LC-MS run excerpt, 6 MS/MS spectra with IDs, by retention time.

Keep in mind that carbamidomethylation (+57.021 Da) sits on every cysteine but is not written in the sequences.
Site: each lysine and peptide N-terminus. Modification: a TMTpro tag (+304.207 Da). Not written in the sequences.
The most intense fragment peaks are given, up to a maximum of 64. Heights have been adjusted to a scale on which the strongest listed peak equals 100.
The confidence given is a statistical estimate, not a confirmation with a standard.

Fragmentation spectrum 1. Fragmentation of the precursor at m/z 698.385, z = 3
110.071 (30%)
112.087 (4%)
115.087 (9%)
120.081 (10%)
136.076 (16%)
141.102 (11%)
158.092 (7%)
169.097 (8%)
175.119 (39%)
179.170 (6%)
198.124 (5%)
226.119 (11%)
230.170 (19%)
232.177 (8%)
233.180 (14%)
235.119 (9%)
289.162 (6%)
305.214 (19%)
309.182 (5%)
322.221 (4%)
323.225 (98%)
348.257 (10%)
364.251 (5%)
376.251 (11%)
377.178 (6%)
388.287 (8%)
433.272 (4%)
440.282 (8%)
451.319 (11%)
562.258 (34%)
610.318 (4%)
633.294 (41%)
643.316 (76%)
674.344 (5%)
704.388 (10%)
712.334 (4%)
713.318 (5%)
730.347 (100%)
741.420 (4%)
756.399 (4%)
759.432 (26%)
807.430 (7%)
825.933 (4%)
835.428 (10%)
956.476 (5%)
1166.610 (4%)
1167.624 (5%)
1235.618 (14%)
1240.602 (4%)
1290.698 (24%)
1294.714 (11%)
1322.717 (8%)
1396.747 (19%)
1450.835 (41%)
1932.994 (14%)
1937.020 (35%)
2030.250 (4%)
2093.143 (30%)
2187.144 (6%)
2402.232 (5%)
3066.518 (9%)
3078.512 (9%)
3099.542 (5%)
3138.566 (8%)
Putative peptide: THLDRPLVVDPQENR
Estimated confidence: 0.90
Could also be: nothing close
Annotated peaks:
110.071 (30%) <immonium H>
112.087 (4%) <immonium R-NH3>
115.087 (9%) <?>
120.081 (10%) <?>
136.076 (16%) <?>
141.102 (11%) <?>
158.092 (7%) <y_1-NH3>
169.097 (8%) <?>
175.119 (39%) <y_1>
179.170 (6%) <?>
198.124 (5%) <?>
226.119 (11%) <?>
230.170 (19%) <?>
232.177 (8%) <?>
233.180 (14%) <?>
235.119 (9%) <?>
289.162 (6%) <y_2>
305.214 (19%) <tag ion>
309.182 (5%) <?>
322.221 (4%) <?>
323.225 (98%) <?>
348.257 (10%) <?>
364.251 (5%) <?>
376.251 (11%) <?>
377.178 (6%) <?>
388.287 (8%) <?>
433.272 (4%) <?>
440.282 (8%) <?>
451.319 (11%) <?>
562.258 (34%) <?>
610.318 (4%) <?>
633.294 (41%) <?>
643.316 (76%) <y_5>
674.344 (5%) <?>
704.388 (10%) <?>
712.334 (4%) <?>
713.318 (5%) <?>
730.347 (100%) <?>
741.420 (4%) <?>
756.399 (4%) <?>
759.432 (26%) <?>
807.430 (7%) <?>
825.933 (4%) <?>
835.428 (10%) <?>
956.476 (5%) <y_8>
1166.610 (4%) <y_10>
1167.624 (5%) <?>
1235.618 (14%) <?>
1240.602 (4%) <?>
1290.698 (24%) <?>
1294.714 (11%) <?>
1322.717 (8%) <y_11>
1396.747 (19%) <?>
1450.835 (41%) <b_10>
1932.994 (14%) <?>
1937.020 (35%) <?>
2030.250 (4%) <?>
2093.143 (30%) <prec>
2187.144 (6%) <?>
2402.232 (5%) <?>
3066.518 (9%) <?>
3078.512 (9%) <?>
3099.542 (5%) <?>
3138.566 (8%) <?>

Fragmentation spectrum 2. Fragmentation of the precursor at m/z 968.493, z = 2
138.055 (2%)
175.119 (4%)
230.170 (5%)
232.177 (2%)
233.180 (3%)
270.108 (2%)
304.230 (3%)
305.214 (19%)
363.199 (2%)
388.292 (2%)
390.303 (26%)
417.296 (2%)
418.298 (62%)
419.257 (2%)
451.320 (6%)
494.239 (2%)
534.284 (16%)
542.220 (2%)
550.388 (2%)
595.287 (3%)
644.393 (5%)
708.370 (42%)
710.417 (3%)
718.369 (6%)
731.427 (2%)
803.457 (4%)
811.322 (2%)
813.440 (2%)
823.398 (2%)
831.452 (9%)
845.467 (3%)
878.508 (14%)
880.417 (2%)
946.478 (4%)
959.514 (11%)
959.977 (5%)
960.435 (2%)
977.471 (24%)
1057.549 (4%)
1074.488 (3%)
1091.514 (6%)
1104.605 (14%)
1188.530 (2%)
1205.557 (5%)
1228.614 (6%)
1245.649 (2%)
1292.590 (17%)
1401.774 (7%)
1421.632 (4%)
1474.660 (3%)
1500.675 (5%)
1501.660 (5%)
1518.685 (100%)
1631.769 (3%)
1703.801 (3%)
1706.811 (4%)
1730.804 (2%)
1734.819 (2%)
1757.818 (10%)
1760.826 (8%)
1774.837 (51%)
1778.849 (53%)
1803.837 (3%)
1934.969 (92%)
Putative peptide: LPESNNPGDLTMTSR
Estimated confidence: 0.99
Could also be: nothing close
Annotated peaks:
138.055 (2%) <?>
175.119 (4%) <y_1>
230.170 (5%) <?>
232.177 (2%) <?>
233.180 (3%) <?>
270.108 (2%) <int. PGD>
304.230 (3%) <?>
305.214 (19%) <tag ion>
363.199 (2%) <y_3>
388.292 (2%) <?>
390.303 (26%) <a_1>
417.296 (2%) <?>
418.298 (62%) <b_1>
419.257 (2%) <?>
451.320 (6%) <?>
494.239 (2%) <y_4>
534.284 (16%) <?>
542.220 (2%) <int. PESNN>
550.388 (2%) <?>
595.287 (3%) <y_5>
644.393 (5%) <b_3>
708.370 (42%) <y_6>
710.417 (3%) <?>
718.369 (6%) <?>
731.427 (2%) <b_4>
803.457 (4%) <?>
811.322 (2%) <?>
813.440 (2%) <?>
823.398 (2%) <y_7>
831.452 (9%) <?>
845.467 (3%) <b_5>
878.508 (14%) <?>
880.417 (2%) <y_8>
946.478 (4%) <?>
959.514 (11%) <b_6>
959.977 (5%) <prec-NH3++>
960.435 (2%) <?>
977.471 (24%) <y_9>
1057.549 (4%) <?>
1074.488 (3%) <y_10-NH3>
1091.514 (6%) <y_10>
1104.605 (14%) <?>
1188.530 (2%) <y_11-NH3>
1205.557 (5%) <y_11>
1228.614 (6%) <b_9>
1245.649 (2%) <?>
1292.590 (17%) <y_12>
1401.774 (7%) <?>
1421.632 (4%) <y_13>
1474.660 (3%) <?>
1500.675 (5%) <y_14-H2O>
1501.660 (5%) <y_14-NH3>
1518.685 (100%) <y_14>
1631.769 (3%) <?>
1703.801 (3%) <?>
1706.811 (4%) <?>
1730.804 (2%) <?>
1734.819 (2%) <?>
1757.818 (10%) <?>
1760.826 (8%) <?>
1774.837 (51%) <?>
1778.849 (53%) <?>
1803.837 (3%) <?>
1934.969 (92%) <?>

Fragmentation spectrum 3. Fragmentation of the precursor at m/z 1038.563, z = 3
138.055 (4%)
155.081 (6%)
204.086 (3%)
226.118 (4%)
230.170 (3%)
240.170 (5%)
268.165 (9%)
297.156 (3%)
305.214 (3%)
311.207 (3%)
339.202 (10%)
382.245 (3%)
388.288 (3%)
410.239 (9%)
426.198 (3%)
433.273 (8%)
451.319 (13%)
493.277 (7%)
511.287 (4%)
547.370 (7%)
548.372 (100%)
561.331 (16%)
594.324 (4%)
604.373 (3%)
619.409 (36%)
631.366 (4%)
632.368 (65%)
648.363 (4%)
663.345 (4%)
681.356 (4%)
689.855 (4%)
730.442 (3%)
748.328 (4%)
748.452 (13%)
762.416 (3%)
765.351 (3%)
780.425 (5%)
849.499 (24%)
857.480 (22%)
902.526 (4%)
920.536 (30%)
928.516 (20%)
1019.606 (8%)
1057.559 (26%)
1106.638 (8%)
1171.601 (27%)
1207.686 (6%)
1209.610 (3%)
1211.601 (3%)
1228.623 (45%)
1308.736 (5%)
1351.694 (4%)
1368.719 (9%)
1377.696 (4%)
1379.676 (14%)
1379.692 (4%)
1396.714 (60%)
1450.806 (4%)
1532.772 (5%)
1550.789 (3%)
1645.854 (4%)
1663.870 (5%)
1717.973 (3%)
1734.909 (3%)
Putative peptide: QGAAPQAENGPAPGLAATTSVATEAPK
Estimated confidence: 0.99
Could also be: nothing close
Annotated peaks:
138.055 (4%) <?>
155.081 (6%) <int. GP>
204.086 (3%) <?>
226.118 (4%) <int. PQ>
230.170 (3%) <?>
240.170 (5%) <?>
268.165 (9%) <int. PGL>
297.156 (3%) <int. APQ>
305.214 (3%) <tag ion>
311.207 (3%) <?>
339.202 (10%) <int. APGL>
382.245 (3%) <?>
388.288 (3%) <?>
410.239 (9%) <int. PGLAA>
426.198 (3%) <int. PQAE>
433.273 (8%) <b_1>
451.319 (13%) <y_1>
493.277 (7%) <?>
511.287 (4%) <int. PGLAAT>
547.370 (7%) <?>
548.372 (100%) <y_2>
561.331 (16%) <b_3>
594.324 (4%) <?>
604.373 (3%) <a_4>
619.409 (36%) <y_3>
631.366 (4%) <?>
632.368 (65%) <b_4>
648.363 (4%) <?>
663.345 (4%) <?>
681.356 (4%) <?>
689.855 (4%) <?>
730.442 (3%) <y_4-H2O>
748.328 (4%) <?>
748.452 (13%) <y_4>
762.416 (3%) <?>
765.351 (3%) <?>
780.425 (5%) <?>
849.499 (24%) <y_5>
857.480 (22%) <b_6>
902.526 (4%) <y_6-H2O>
920.536 (30%) <y_6>
928.516 (20%) <b_7>
1019.606 (8%) <y_7>
1057.559 (26%) <b_8>
1106.638 (8%) <y_8>
1171.601 (27%) <b_9>
1207.686 (6%) <y_9>
1209.610 (3%) <?>
1211.601 (3%) <b_10-NH3>
1228.623 (45%) <b_10>
1308.736 (5%) <y_10>
1351.694 (4%) <?>
1368.719 (9%) <a_12>
1377.696 (4%) <?>
1379.676 (14%) <?>
1379.692 (4%) <b_12-NH3>
1396.714 (60%) <b_12>
1450.806 (4%) <y_12>
1532.772 (5%) <b_14-H2O>
1550.789 (3%) <b_14>
1645.854 (4%) <b_15-H2O>
1663.870 (5%) <b_15>
1717.973 (3%) <y_15>
1734.909 (3%) <b_16>

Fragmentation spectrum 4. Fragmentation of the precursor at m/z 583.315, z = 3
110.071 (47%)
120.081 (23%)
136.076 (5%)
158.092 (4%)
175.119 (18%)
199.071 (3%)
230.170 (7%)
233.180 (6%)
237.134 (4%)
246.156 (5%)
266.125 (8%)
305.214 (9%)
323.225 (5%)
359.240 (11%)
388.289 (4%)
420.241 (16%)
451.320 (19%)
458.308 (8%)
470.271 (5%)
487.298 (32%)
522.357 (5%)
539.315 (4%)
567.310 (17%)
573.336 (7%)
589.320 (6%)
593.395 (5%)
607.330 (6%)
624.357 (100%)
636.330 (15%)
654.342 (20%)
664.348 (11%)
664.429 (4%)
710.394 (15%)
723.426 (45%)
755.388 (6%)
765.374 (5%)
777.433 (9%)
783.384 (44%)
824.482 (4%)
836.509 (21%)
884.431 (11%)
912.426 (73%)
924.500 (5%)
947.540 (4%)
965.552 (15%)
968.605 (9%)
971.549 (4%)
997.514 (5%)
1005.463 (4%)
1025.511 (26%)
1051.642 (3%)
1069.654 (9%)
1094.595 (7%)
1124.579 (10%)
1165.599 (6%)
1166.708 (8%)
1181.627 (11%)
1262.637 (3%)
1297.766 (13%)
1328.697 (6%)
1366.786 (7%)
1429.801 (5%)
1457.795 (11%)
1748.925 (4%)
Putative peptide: DFSEELVHQLAR
Estimated confidence: 0.99
Could also be: nothing close
Annotated peaks:
110.071 (47%) <immonium H>
120.081 (23%) <immonium F>
136.076 (5%) <?>
158.092 (4%) <y_1-NH3>
175.119 (18%) <y_1>
199.071 (3%) <?>
230.170 (7%) <?>
233.180 (6%) <?>
237.134 (4%) <int. VH>
246.156 (5%) <y_2>
266.125 (8%) <int. HQ>
305.214 (9%) <tag ion>
323.225 (5%) <?>
359.240 (11%) <y_3>
388.289 (4%) <?>
420.241 (16%) <b_1>
451.320 (19%) <?>
458.308 (8%) <?>
470.271 (5%) <y_4-NH3>
487.298 (32%) <y_4>
522.357 (5%) <?>
539.315 (4%) <a_2>
567.310 (17%) <b_2>
573.336 (7%) <?>
589.320 (6%) <?>
593.395 (5%) <?>
607.330 (6%) <y_5-NH3>
624.357 (100%) <y_5>
636.330 (15%) <b_3-H2O>
654.342 (20%) <b_3>
664.348 (11%) <?>
664.429 (4%) <?>
710.394 (15%) <?>
723.426 (45%) <y_6>
755.388 (6%) <a_4>
765.374 (5%) <b_4-H2O>
777.433 (9%) <?>
783.384 (44%) <b_4>
824.482 (4%) <?>
836.509 (21%) <y_7>
884.431 (11%) <a_5>
912.426 (73%) <b_5>
924.500 (5%) <?>
947.540 (4%) <y_8-H2O>
965.552 (15%) <y_8>
968.605 (9%) <?>
971.549 (4%) <?>
997.514 (5%) <a_6>
1005.463 (4%) <?>
1025.511 (26%) <b_6>
1051.642 (3%) <?>
1069.654 (9%) <?>
1094.595 (7%) <y_9>
1124.579 (10%) <b_7>
1165.599 (6%) <?>
1166.708 (8%) <?>
1181.627 (11%) <y_10>
1262.637 (3%) <?>
1297.766 (13%) <?>
1328.697 (6%) <y_11>
1366.786 (7%) <?>
1429.801 (5%) <?>
1457.795 (11%) <?>
1748.925 (4%) <?>
Looks chimeric with: EETIFLHDGLIR, 3+, precursor 583.00. Ions: y_4 458.308, y_5 573.336, b_3 664.348, y_6 710.394, b_4 777.433, b_5 924.500

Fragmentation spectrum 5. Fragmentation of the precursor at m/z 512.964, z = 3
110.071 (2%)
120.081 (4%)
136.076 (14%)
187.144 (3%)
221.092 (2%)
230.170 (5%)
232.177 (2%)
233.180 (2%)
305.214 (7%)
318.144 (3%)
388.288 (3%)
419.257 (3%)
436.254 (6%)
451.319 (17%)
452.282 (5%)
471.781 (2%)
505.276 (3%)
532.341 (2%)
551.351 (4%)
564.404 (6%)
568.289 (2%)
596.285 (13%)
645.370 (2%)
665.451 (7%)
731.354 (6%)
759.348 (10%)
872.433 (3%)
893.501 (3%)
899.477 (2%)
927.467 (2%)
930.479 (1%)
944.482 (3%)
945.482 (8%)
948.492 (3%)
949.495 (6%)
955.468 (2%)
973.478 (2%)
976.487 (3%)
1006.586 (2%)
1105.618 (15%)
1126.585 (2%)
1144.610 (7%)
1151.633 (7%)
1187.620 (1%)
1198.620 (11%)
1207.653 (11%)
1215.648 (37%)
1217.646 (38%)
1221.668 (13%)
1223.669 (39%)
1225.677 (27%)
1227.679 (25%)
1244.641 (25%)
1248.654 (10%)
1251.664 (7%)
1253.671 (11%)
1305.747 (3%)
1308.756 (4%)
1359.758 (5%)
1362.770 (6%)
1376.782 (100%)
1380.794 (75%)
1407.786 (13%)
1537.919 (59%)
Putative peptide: MCYLTIK
Estimated confidence: 0.90
Could also be: nothing close
Annotated peaks:
110.071 (2%) <?>
120.081 (4%) <?>
136.076 (14%) <immonium Y>
187.144 (3%) <?>
221.092 (2%) <?>
230.170 (5%) <?>
232.177 (2%) <?>
233.180 (2%) <?>
305.214 (7%) <tag ion>
318.144 (3%) <?>
388.288 (3%) <?>
419.257 (3%) <?>
436.254 (6%) <b_1>
451.319 (17%) <y_1>
452.282 (5%) <?>
471.781 (2%) <?>
505.276 (3%) <?>
532.341 (2%) <?>
551.351 (4%) <?>
564.404 (6%) <y_2>
568.289 (2%) <a_2>
596.285 (13%) <b_2>
645.370 (2%) <?>
665.451 (7%) <y_3>
731.354 (6%) <a_3>
759.348 (10%) <b_3>
872.433 (3%) <b_4>
893.501 (3%) <?>
899.477 (2%) <?>
927.467 (2%) <?>
930.479 (1%) <?>
944.482 (3%) <?>
945.482 (8%) <a_5>
948.492 (3%) <?>
949.495 (6%) <?>
955.468 (2%) <b_5-H2O>
973.478 (2%) <b_5>
976.487 (3%) <?>
1006.586 (2%) <?>
1105.618 (15%) <?>
1126.585 (2%) <?>
1144.610 (7%) <?>
1151.633 (7%) <?>
1187.620 (1%) <?>
1198.620 (11%) <?>
1207.653 (11%) <?>
1215.648 (37%) <?>
1217.646 (38%) <?>
1221.668 (13%) <?>
1223.669 (39%) <?>
1225.677 (27%) <?>
1227.679 (25%) <?>
1244.641 (25%) <?>
1248.654 (10%) <?>
1251.664 (7%) <?>
1253.671 (11%) <?>
1305.747 (3%) <?>
1308.756 (4%) <?>
1359.758 (5%) <?>
1362.770 (6%) <?>
1376.782 (100%) <?>
1380.794 (75%) <?>
1407.786 (13%) <?>
1537.919 (59%) <?>

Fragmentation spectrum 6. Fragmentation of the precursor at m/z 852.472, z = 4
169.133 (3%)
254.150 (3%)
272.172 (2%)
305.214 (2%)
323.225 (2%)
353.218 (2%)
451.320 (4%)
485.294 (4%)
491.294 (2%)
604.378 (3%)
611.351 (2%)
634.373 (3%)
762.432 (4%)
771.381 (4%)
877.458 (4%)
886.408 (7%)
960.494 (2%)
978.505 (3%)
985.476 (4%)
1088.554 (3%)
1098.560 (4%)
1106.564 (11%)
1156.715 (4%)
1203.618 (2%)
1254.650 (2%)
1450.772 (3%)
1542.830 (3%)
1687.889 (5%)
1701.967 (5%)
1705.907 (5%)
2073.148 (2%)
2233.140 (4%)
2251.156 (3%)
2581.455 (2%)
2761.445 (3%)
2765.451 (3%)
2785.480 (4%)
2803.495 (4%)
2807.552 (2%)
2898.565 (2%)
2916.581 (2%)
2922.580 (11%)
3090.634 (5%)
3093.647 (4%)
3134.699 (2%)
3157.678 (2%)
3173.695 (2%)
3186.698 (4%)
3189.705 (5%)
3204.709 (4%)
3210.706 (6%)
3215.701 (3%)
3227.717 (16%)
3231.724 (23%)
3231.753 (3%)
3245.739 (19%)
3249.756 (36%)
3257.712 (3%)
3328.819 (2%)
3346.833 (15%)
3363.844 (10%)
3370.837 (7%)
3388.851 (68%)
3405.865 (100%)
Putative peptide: WLPVSLRPVYADAAGTALPAARPEDGRPR
Estimated confidence: 0.90
Could also be: nothing close
Annotated peaks:
169.133 (3%) <?>
254.150 (3%) <?>
272.172 (2%) <y_2>
305.214 (2%) <tag ion>
323.225 (2%) <?>
353.218 (2%) <?>
451.320 (4%) <?>
485.294 (4%) <y_4>
491.294 (2%) <b_1>
604.378 (3%) <b_2>
611.351 (2%) <?>
634.373 (3%) <?>
762.432 (4%) <?>
771.381 (4%) <?>
877.458 (4%) <?>
886.408 (7%) <?>
960.494 (2%) <?>
978.505 (3%) <?>
985.476 (4%) <?>
1088.554 (3%) <?>
1098.560 (4%) <?>
1106.564 (11%) <?>
1156.715 (4%) <b_7>
1203.618 (2%) <?>
1254.650 (2%) <?>
1450.772 (3%) <?>
1542.830 (3%) <?>
1687.889 (5%) <y_17-H2O>
1701.967 (5%) <b_12>
1705.907 (5%) <y_17>
2073.148 (2%) <b_17>
2233.140 (4%) <y_22-H2O>
2251.156 (3%) <y_22>
2581.455 (2%) <b_22>
2761.445 (3%) <?>
2765.451 (3%) <?>
2785.480 (4%) <y_27-H2O>
2803.495 (4%) <y_27>
2807.552 (2%) <b_24>
2898.565 (2%) <y_28-H2O>
2916.581 (2%) <y_28>
2922.580 (11%) <b_25>
3090.634 (5%) <?>
3093.647 (4%) <?>
3134.699 (2%) <?>
3157.678 (2%) <?>
3173.695 (2%) <?>
3186.698 (4%) <?>
3189.705 (5%) <?>
3204.709 (4%) <?>
3210.706 (6%) <?>
3215.701 (3%) <b_28-NH3>
3227.717 (16%) <?>
3231.724 (23%) <?>
3231.753 (3%) <?>
3245.739 (19%) <?>
3249.756 (36%) <?>
3257.712 (3%) <?>
3328.819 (2%) <?>
3346.833 (15%) <?>
3363.844 (10%) <?>
3370.837 (7%) <?>
3388.851 (68%) <?>
3405.865 (100%) <?>

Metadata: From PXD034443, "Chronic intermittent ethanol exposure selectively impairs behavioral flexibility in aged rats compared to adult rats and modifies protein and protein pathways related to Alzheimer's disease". Sample organism: Rattus norvegicus. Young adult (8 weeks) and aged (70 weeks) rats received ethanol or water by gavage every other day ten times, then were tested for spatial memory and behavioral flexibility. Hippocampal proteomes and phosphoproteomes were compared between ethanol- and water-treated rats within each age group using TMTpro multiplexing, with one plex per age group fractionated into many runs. Experimental condition: material: hippocampus; time: aged (70 weeks old at start); tmt mix: ethanol gavage and water gavage rats; fraction: 20. Digestion protease: trypsin. MS/MS acquired on Q Exactive HF.